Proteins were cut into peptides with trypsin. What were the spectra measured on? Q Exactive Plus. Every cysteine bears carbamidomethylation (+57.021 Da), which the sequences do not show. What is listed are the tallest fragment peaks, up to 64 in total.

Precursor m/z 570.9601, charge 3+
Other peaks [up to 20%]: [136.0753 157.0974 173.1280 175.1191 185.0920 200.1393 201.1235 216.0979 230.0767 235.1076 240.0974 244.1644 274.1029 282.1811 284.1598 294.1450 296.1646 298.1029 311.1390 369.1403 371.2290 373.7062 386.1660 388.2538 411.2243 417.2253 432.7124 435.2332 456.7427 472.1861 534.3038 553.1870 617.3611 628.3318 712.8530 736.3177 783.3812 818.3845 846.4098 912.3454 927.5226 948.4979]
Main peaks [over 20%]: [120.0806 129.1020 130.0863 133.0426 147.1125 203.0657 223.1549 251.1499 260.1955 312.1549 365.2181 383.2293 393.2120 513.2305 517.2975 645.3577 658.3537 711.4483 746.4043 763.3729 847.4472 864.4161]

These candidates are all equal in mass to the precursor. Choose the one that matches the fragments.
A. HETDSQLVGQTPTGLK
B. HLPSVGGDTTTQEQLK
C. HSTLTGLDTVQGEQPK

HLPSVGGDTTTQEQLK, labeled B.

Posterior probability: 99%
Assigned peaks:
y1: 147.1125
y2: 260.1955
y3: 388.2538
y4: 517.2975
y5: 645.3577
y6: 746.4043
y6++: 373.7062
y7: 847.4472
y8: 948.4979
b2: 251.1499
b4: 435.2332
b5: 534.3038
b6++: 296.1646
b8: 763.3729
b9: 864.4161
b9++: 432.7124
y1-H2O: 129.1020
y1-NH3: 130.0863
y3-NH3: 371.2290
y5-NH3: 628.3318
b4-H2O: 417.2253
b9-H2O: 846.4098
a2: 223.1549
int VG: 157.0974
int PS: 185.0920
int GGD: 230.0767
int GDT: 274.1029
int PSV: 284.1598
int QEQ: 386.1660
int PSVGGD: 513.2305